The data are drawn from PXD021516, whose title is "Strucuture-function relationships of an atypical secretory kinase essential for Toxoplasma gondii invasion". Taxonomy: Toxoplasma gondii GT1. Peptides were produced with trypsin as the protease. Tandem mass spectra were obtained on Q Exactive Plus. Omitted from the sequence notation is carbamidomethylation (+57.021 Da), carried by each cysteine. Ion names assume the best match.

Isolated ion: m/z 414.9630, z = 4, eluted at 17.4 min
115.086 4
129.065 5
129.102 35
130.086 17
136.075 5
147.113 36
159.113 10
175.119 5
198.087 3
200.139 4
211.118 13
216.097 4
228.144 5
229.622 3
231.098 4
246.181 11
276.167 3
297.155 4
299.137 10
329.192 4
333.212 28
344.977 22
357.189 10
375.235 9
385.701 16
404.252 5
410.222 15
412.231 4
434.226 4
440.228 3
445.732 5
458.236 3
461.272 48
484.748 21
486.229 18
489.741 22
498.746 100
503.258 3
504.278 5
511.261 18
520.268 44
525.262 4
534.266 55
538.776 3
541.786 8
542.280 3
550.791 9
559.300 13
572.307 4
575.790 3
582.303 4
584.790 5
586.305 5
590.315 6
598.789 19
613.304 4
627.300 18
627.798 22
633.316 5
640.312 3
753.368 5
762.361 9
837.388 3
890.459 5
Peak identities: 129.065 (internal AG), 129.102 (y1-H2O), 130.086 (y1-NH3), 147.113 (y1), 198.087 (internal GAS-H2O), 211.118 (b2-NH3), 216.097 (internal GAS), 228.144 (b2), 246.181 (y2), 299.137 (b6-NH3++), 329.192 (a3), 333.212 (y3), 357.189 (b3), 385.701 (b7++), 404.252 (y4), 434.226 (b8++), 440.228 (internal GRPE), 458.236 (a4), 461.272 (y5), 486.229 (b4), 489.741 (b9-H2O++), 498.746 (b9++), 525.262 (b10-H2O++), 534.266 (b10++), 541.786 (y11-H2O++), 542.280 (y11-NH3++), 550.791 (y11++), 572.307 (y6-H2O), 586.305 (y12++), 590.315 (y6), 598.789 (b11++), 627.300 (b12++), 627.798 (b12++ 13C), 753.368 (b7-NH3)
First choice: AREEAGRPEAEGASVK
Probability correct: 0.99
Calculated monoisotopic mass: 1655.8227 Da; Precursor mass error: +0.1 ppm; Cleavages seen: 13 of 15; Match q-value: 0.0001; Precursor neutral mass: 1655.823 Da; Order not shown by the fragments: A1-R2, G6-R7